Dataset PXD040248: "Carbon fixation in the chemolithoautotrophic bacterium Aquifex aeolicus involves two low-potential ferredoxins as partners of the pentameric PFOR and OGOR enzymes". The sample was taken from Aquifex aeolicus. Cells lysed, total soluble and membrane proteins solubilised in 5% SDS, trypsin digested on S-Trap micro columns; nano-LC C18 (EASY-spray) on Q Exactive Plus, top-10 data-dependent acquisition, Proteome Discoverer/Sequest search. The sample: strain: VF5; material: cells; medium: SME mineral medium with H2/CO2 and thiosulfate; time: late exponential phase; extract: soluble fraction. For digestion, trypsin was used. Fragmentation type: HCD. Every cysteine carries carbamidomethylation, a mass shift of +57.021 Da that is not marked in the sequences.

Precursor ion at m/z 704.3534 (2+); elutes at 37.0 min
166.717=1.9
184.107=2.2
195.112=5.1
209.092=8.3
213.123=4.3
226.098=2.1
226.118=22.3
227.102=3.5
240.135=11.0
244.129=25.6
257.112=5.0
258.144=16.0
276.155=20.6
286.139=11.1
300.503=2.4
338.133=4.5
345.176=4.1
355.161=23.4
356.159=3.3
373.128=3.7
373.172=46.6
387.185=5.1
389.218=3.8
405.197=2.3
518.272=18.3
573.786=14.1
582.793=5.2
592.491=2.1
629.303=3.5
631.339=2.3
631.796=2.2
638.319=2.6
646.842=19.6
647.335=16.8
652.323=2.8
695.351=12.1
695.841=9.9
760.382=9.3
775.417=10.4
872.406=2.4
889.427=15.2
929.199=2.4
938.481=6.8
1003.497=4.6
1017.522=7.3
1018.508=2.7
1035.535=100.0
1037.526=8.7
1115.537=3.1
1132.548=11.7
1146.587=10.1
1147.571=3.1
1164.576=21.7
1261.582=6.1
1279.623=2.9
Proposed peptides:
- DKEPYKELEEK - near certain
Mods: none; Precursor mass error: -0.5 ppm; Share of listed intensity explained: 74%; Bond coverage: 8 of 10; Protein match: Glutamate-1-semialdehyde 2,1-aminomutase (hemL, O66998); Protein positions: 316-326; Species: Aquifex aeolicus; Measured neutral mass: 1406.692 Da; Stretches of unproven order: K6-L8
Ion assignments: 226.118 (b2-H2O) | 227.102 (b2-NH3) | 244.129 (b2) | 258.144 (y2-H2O) | 276.155 (y2) | 345.176 (a3) | 355.161 (b3-H2O) | 373.172 (b3) | 387.185 (y3-H2O) | 389.218 (internal PYK) | 405.197 (y3) | 573.786 (y9-H2O^2) | 582.793 (y9^2) | 631.339 (internal PYKEL) | 638.319 (y10-NH3^2) | 646.842 (y10^2) | 695.351 (precursor-H2O^2) | 695.841 (precursor-NH3^2) | 760.382 (internal PYKELE) | 775.417 (y6) | 872.406 (b7-H2O) | 938.481 (y7) | 1003.497 (b8) | 1017.522 (y8-H2O) | 1018.508 (y8-NH3) | 1035.535 (y8) | 1115.537 (b9-NH3) | 1132.548 (b9) | 1164.576 (y9) | 1261.582 (b10)